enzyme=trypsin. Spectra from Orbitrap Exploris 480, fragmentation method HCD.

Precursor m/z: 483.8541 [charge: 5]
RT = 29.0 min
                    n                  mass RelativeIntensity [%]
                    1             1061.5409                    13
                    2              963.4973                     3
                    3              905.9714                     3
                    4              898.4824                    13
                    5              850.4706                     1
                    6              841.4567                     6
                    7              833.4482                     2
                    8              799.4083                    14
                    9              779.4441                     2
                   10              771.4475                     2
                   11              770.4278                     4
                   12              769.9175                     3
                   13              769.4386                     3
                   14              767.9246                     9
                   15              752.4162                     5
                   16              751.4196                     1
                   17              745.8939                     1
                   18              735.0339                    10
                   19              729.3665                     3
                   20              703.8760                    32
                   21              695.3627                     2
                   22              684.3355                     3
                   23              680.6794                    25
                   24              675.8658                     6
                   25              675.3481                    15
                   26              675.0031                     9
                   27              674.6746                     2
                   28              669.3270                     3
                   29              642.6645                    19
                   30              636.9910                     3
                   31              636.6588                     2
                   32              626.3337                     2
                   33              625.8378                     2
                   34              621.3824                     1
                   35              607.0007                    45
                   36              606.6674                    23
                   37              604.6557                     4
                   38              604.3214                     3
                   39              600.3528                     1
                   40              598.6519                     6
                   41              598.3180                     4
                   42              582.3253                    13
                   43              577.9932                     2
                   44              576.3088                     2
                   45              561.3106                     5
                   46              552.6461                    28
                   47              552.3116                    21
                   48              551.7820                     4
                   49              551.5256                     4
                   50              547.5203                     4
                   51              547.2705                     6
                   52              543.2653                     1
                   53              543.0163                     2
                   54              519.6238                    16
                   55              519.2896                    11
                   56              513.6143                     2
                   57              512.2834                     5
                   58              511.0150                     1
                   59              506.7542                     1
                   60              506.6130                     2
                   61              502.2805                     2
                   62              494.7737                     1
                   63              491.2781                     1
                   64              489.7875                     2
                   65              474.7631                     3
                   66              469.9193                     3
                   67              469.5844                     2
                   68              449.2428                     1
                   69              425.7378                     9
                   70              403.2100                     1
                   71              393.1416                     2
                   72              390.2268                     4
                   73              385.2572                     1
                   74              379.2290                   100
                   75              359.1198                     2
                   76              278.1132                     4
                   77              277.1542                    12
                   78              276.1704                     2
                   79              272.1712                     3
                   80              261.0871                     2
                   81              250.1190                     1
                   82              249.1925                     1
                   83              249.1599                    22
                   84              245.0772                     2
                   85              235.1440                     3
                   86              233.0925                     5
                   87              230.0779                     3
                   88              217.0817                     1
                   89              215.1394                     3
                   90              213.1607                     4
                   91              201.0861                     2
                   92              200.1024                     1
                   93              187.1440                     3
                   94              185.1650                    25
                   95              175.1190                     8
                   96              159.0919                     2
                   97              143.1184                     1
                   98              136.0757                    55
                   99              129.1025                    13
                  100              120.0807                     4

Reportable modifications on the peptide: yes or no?
Modifications to report: none.

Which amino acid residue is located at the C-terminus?
Arginine, R.

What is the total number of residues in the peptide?
Its length is 19 residues.

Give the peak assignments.
175.1190 → y1+ +R
850.4706 → y6+
425.7378 → y6++
489.7875 → y7++ +K
582.3253 → y9++ +GQ
703.8760 → y11++ +GW
469.5844 → y11+++
767.9246 → y12++ +K
512.2834 → y12+++
841.4567 → y13++ +F
561.3106 → y13+++
905.9714 → y14++ +E
604.3214 → y14+++
963.4973 → y15++ +D
642.6645 → y15+++
680.6794 → y16+++ +N
735.0339 → y17+++ +Y
213.1607 → b2+ +VI
833.4482 → y6-NH3+
695.3627 → y11-NH3++
185.1650 → a2+
359.1198 → internal-NDE
393.1416 → internal-YND
120.0807 → immonium F
136.0757 → immonium Y
159.0919 → immonium W
469.9193 → y11+++ isotope
604.6557 → y14+++ isotope

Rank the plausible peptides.
VIYNDEFKGWGQKPFQFRR (very strong, 99%)

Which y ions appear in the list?
y1, y6, y7, y9, y11, y12, y13, y14, y15, y16 and y17.